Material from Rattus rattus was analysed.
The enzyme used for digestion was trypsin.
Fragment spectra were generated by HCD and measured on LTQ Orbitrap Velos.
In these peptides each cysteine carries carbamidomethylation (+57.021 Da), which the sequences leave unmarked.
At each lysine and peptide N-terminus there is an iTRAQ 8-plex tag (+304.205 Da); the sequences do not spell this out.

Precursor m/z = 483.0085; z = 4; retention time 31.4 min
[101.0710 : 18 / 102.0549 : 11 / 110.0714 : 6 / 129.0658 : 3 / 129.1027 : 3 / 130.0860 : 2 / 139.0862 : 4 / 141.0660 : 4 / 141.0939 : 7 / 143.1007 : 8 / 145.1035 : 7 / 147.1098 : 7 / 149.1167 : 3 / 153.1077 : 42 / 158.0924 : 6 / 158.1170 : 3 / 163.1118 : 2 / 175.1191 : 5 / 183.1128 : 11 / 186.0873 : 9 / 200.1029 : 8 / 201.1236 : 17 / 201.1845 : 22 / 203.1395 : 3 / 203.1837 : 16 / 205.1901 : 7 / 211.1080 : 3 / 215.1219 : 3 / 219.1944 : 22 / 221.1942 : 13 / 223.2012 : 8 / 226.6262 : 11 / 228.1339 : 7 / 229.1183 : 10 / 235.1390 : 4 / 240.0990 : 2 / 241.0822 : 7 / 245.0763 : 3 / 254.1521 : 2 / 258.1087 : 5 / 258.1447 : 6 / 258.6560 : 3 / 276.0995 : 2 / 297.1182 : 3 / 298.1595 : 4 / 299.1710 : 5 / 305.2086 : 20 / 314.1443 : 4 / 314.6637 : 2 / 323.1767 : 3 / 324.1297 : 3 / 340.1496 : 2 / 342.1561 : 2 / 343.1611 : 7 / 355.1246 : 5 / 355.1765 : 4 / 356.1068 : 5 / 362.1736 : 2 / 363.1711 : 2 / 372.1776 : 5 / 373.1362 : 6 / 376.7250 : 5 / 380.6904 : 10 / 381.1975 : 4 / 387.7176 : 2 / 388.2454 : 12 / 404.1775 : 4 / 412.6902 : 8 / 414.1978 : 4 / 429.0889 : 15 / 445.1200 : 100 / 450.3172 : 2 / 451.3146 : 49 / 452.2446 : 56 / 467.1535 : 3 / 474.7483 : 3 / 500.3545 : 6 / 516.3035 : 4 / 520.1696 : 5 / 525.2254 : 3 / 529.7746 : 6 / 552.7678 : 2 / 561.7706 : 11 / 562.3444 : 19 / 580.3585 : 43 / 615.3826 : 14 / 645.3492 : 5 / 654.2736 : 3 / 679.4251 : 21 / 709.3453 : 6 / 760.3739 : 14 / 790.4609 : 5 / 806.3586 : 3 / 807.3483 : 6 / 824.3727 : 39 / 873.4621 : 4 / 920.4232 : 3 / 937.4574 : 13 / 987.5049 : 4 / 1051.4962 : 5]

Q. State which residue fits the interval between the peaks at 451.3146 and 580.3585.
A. For a gap of 129.0439, the match is glutamate (E), with residue mass 129.0426.

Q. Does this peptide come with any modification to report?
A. Yes - oxidation on M1.

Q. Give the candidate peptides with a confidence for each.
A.
1) M[+15.9949]QEDLNAQVEK (prob. 0.99)

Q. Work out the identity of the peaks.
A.
451.3146  y1+
580.3585  y2+
679.4251  y3+
452.2446  b1+
709.3453  b3+
824.3727  b4+
937.4574  b5+
1051.4962  b6+
562.3444  y2-H2O+
790.4609  y4-NH3+
516.3035  b2-CH4SO+
645.3492  b3-CH4SO+
760.3739  b4-CH4SO+
806.3586  b4-H2O+
807.3483  b4-NH3+
873.4621  b5-CH4SO+
920.4232  b5-NH3+
987.5049  b6-CH4SO+
299.1710  int. LNA
314.1443  int. NAQ
343.1611  int. DLN
355.1246  int. QED-H2O
373.1362  int. QED
414.1978  int. DLNA
101.0710  immonium Q
102.0549  immonium E
305.2086  whole tag

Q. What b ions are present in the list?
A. b1, b3, b4, b5 and b6.